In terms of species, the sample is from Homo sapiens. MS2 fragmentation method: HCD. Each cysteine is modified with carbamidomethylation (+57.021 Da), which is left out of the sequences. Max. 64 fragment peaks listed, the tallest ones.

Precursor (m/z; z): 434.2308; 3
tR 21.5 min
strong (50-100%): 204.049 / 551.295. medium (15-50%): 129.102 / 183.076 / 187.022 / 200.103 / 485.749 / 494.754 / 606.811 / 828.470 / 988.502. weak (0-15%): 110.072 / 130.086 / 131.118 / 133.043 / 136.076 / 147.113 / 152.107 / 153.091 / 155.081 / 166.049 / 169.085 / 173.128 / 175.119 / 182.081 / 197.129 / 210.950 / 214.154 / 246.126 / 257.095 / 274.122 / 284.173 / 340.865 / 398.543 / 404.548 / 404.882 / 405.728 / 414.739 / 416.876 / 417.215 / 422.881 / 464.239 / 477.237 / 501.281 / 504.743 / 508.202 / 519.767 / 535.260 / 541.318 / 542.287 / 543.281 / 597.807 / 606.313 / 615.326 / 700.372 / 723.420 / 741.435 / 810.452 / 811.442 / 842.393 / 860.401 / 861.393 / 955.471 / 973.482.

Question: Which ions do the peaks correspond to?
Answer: 147.113 y1 | 284.173 y2 | 541.318 y4 | 741.435 y6 | 828.470 y7 | 414.739 y7^2 | 988.502 y8 | 494.754 y8^2 | 551.295 y9^2 | 615.326 y10^2 | 200.103 b2 | 129.102 y1-H2O | 130.086 y1-NH3 | 723.420 y6-H2O | 810.452 y7-H2O | 811.442 y7-NH3 | 405.728 y7-H2O^2 | 485.749 y8-H2O^2 | 542.287 y9-H2O^2 | 606.313 y10-H2O^2 | 606.811 y10-NH3^2 | 183.076 b2-NH3 | 246.126 internal-IC-CO | 274.122 internal-IC | 110.072 immonium H | 133.043 immonium C(cam)

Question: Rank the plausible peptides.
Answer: AQICSSIRTHK
How sure: 99%

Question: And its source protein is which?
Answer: Borealin (CDCA8, Q53HL2), residues 270 to 280.

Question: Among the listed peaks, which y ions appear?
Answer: y1, y2, y4, y6, y7, y8, y9 and y10.

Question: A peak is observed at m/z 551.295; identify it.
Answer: The peak at m/z 551.295 belongs to y9^2, i.e. the last 9 residues (ICSSIRTHK), charge 2+.